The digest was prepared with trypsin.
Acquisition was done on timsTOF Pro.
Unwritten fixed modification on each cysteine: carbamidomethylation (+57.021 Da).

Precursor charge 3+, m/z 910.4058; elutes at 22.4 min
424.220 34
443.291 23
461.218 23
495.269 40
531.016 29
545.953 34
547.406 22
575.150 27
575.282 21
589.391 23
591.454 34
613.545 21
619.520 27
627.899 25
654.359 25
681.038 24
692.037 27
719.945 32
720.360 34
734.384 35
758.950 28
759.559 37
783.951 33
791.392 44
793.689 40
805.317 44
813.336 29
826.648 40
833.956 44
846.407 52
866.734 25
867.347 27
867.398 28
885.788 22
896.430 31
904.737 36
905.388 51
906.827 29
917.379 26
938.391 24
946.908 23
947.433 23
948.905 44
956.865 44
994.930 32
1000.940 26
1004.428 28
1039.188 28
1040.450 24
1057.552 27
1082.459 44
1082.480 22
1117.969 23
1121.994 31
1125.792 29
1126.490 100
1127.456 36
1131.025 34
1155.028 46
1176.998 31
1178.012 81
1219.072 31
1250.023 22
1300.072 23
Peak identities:
y10: 1057.552
y21 2+: 1082.480
y24 2+: 1250.023
y19-NH3 2+: 994.930
b4-H2O: 461.218
parent-NH3 3+: 904.737
Top candidate: MVFTSSADGGSYICTGTLLNNGNSPK and a potassium ion in place of a proton (+37.956 Da), position not fixed by the fragments [0.40]